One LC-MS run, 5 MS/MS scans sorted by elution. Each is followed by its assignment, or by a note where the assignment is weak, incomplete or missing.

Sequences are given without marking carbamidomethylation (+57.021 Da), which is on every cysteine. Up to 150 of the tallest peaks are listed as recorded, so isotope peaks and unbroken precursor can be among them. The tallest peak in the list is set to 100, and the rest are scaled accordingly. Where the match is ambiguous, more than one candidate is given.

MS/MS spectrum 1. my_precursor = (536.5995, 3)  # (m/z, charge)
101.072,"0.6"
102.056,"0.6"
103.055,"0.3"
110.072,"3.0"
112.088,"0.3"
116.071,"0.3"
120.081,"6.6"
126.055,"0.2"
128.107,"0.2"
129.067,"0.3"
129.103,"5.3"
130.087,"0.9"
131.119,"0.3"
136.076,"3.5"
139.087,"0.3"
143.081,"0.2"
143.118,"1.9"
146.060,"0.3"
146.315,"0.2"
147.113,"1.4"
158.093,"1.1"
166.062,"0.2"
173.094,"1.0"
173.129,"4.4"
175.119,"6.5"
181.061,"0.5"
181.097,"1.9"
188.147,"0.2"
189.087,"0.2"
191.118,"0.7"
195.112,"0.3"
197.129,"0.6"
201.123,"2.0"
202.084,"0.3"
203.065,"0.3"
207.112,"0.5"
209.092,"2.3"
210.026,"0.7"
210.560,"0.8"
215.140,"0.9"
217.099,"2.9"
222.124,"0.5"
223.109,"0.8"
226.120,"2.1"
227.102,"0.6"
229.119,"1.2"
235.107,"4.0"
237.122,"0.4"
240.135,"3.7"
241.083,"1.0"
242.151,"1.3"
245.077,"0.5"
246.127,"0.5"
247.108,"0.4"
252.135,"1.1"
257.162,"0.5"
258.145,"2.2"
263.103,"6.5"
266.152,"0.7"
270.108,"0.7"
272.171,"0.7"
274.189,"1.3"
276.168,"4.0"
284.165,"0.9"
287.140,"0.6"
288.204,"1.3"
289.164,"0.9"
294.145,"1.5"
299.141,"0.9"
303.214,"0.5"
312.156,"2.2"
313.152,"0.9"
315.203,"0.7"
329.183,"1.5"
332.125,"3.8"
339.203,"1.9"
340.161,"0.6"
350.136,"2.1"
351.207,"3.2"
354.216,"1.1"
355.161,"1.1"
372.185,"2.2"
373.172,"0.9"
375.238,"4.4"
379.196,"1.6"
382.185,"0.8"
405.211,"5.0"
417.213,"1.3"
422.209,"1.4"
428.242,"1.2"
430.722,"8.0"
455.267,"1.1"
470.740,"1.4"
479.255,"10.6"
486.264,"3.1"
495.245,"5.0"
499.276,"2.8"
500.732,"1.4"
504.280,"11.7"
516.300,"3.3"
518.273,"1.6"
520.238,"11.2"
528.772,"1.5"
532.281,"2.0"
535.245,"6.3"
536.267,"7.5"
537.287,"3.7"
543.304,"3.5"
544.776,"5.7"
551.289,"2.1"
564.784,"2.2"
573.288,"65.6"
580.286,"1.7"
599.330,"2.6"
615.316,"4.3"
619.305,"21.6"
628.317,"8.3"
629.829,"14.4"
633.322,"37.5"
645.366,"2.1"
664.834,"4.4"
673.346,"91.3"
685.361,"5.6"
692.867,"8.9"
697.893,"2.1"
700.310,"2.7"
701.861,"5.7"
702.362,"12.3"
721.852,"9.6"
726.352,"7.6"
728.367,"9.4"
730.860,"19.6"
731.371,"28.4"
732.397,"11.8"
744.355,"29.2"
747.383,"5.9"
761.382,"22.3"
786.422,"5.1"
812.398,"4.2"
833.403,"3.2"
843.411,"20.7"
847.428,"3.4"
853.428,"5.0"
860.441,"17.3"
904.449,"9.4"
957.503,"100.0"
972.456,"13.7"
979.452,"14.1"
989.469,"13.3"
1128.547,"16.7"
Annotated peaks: no ion series assigned
Top candidate: unknown

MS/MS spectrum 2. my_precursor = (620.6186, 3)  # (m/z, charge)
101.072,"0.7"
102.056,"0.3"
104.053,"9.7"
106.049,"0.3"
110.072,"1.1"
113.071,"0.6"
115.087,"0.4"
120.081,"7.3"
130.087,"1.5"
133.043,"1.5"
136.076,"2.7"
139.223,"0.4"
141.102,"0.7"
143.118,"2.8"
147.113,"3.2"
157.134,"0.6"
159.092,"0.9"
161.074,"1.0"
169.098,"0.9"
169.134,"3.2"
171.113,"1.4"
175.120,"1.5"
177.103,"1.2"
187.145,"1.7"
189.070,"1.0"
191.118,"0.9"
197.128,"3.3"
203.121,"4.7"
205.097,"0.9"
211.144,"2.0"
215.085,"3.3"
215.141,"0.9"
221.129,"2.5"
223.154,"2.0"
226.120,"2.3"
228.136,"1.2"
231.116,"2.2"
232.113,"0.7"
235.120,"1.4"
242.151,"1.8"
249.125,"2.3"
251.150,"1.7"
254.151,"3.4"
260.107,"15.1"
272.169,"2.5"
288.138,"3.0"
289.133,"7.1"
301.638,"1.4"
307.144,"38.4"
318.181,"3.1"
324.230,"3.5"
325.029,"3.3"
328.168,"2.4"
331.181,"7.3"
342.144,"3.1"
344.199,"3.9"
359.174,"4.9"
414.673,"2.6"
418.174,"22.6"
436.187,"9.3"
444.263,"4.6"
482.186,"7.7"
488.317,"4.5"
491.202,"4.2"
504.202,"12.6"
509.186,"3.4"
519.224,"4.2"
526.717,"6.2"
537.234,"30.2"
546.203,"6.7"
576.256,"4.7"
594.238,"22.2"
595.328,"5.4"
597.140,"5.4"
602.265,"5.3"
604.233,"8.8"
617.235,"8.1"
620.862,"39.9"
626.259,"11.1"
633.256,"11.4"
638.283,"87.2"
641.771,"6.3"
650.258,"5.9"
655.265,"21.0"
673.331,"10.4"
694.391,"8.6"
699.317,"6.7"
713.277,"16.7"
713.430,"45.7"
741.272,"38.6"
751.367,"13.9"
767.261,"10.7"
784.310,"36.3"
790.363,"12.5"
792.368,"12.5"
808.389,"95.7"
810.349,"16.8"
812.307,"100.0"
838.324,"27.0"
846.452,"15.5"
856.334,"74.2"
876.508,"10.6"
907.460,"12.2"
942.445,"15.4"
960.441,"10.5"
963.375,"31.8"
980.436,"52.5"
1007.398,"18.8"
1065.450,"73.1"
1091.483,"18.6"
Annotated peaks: no ion series assigned
Top candidate: none found

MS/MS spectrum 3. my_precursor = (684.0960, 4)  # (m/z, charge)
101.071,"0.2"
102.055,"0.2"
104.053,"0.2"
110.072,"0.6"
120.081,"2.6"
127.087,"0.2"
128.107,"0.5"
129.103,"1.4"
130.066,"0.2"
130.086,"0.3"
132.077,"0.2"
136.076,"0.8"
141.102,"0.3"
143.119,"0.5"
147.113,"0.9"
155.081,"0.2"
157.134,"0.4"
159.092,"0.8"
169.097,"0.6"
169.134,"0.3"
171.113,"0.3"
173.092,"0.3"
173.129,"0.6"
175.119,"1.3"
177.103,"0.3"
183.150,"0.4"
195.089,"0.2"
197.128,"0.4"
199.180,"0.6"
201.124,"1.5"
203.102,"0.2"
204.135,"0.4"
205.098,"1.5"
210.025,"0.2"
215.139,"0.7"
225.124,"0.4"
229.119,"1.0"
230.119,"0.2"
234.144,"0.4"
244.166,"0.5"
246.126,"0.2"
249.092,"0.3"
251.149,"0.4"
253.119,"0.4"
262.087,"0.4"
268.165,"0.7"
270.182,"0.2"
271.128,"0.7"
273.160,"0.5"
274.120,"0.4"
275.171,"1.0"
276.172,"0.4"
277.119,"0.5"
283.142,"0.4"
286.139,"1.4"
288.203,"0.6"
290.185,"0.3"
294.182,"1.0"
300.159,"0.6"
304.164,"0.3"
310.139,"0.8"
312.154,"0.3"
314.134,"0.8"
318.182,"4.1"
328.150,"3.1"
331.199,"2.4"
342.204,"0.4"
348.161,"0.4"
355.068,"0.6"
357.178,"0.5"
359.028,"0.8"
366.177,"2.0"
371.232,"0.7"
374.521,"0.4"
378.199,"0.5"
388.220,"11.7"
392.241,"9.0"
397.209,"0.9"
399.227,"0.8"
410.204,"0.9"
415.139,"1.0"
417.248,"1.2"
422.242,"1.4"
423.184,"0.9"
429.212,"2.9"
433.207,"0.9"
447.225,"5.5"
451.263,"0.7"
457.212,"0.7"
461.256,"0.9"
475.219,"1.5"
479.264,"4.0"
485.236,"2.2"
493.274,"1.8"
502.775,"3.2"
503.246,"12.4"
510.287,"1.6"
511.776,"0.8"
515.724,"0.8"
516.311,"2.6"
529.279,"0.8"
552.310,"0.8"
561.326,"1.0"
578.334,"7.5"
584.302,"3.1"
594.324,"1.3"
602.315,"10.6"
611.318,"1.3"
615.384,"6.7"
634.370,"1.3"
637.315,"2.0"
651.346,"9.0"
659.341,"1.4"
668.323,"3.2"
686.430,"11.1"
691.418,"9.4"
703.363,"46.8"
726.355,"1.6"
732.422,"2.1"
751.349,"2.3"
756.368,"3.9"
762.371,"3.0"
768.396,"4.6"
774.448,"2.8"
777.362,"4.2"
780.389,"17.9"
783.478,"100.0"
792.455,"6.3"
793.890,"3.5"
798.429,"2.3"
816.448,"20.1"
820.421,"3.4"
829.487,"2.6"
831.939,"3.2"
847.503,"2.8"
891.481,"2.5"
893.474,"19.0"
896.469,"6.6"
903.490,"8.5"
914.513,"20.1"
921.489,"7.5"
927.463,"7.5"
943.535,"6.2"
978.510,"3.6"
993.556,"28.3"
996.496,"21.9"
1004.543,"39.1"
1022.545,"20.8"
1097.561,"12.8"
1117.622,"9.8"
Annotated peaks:
| m/z | ion |
|---|---|
| 101.071 | Q immonium |
| 102.055 | E immonium |
| 104.053 | M immonium |
| 110.072 | H immonium |
| 120.081 | F immonium |
| 129.103 | y1-H2O |
| 130.086 | y1-NH3 |
| 147.113 | y1 |
| 177.103 | a2 |
| 205.098 | b2 |
| 234.144 | y2 |
| 270.182 | int GIV |
| 286.139 | int VEG |
| 290.185 | a3 |
| 300.159 | int EGL |
| 318.182 | b3 |
| 331.199 | y3 |
| 342.204 | int IVE |
| 388.220 | y4 |
| 399.227 | int GIVE |
| 417.248 | b4 |
| 485.236 | y5-H2O |
| 503.246 | y5 |
| 584.302 | y6-H2O |
| 602.315 | y6 |
| 703.363 | y7 |
| 793.890 | b15-H2O²⁺ |
| 816.448 | y8 |
Top candidate: FGIVEGLM(+15.99)TTVHAMTANQLTVDGPSK
Probability: 45%
Also possible: FGIVEGLMTTVHAM(+15.99)TANQLTVDGPSK (40%)
The doubt is over which residue is modified.
Probable second peptide in the scan: LDHIVLTETLMPAVELVR, 3+, precursor 683.72. Ions: y1 175.119, b2 229.119, b3 366.177, b4 479.264, y4 516.311, b5 578.334, y5 615.384, b6 691.418, y7 783.478, y8 914.513

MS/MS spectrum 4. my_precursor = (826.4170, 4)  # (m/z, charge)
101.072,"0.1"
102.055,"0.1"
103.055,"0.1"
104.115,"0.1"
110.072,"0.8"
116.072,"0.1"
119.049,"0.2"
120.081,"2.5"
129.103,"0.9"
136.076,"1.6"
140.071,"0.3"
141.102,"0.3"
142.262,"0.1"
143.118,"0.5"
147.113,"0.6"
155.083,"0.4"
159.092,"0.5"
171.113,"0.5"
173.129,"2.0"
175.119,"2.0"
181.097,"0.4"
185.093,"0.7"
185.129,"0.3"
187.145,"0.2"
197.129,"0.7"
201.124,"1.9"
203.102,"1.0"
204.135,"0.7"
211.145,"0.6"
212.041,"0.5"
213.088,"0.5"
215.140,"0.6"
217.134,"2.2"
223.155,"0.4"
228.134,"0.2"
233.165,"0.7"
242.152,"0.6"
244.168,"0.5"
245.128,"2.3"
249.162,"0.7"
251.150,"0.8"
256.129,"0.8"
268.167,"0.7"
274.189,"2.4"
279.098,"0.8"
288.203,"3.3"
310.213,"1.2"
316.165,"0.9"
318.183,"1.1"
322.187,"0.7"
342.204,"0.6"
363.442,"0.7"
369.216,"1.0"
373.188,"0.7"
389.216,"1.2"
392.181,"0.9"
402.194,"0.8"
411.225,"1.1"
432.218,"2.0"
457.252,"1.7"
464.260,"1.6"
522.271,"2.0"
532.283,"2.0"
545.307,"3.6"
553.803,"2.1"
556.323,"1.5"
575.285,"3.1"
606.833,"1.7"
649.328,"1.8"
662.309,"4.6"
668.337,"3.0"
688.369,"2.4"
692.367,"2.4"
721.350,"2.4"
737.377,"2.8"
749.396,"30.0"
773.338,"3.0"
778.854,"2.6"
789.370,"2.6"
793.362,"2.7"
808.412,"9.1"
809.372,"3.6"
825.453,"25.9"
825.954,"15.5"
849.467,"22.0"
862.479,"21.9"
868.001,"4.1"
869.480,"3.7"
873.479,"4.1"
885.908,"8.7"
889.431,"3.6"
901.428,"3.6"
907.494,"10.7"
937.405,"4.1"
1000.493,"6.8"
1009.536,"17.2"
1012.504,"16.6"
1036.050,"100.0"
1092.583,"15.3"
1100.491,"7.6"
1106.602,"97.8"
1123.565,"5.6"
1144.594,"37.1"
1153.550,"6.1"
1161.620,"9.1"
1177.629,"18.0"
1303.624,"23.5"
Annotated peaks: no ion series assigned
Top candidate: no reliable match
Seems to contain ions of: ATTPVIM(+15.99)VGPGTGVAPFIGFIQER, 3+, precursor 825.44. Ions: y1 175.119, y3 432.218, y4 545.307, y6 749.396, y7 862.479, y9 1106.602, y10 1177.629

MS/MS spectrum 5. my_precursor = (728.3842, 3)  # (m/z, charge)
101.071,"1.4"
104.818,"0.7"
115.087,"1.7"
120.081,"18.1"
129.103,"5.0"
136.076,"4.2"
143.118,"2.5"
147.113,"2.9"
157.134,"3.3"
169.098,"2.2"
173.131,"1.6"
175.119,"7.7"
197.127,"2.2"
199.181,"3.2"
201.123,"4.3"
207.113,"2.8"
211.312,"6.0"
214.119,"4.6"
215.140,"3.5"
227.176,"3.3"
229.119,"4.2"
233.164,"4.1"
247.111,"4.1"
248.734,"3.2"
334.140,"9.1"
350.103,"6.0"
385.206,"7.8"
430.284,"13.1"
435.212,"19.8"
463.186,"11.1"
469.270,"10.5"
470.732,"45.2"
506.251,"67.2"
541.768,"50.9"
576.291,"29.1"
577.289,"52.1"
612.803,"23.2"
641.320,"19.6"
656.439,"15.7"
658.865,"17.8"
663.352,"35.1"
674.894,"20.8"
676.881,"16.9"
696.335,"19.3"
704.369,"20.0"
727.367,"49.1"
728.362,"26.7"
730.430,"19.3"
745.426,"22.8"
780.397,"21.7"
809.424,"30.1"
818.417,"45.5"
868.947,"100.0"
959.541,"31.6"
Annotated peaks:
| m/z | ion |
|---|---|
| 129.103 | y1-H2O |
| 147.113 | y1 |
| 197.127 | b2 |
| 201.123 | y2-NH3 |
| 704.369 | y8 |
| 959.541 | y11 |
Top candidate: VPGM(+15.99)SPAAAAAAAAAAALAAAAMAAK
Probability: 60%
Also possible: none found

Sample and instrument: The study covers Homo sapiens and Toxoplasma gondii RH. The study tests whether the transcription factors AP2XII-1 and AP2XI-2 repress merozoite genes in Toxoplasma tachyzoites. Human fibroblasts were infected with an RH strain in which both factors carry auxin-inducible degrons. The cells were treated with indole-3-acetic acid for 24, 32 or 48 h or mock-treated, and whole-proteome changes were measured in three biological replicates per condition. Sample conditions: strain: RH AP2XII-1 mAID / AP2XI-2 mAID; material: infected human foreskin fibroblast cells; genotype: AP2XII-1 and AP2XI-2 conditional double knockdown (auxin-inducible degron); treatment: indole-3-acetic acid (AP2 depletion); time: 48 h; medium: DMEM with 10% fetal bovine serum. Proteolysis: trypsin. Measurements were performed with Q Exactive HF as the instrument.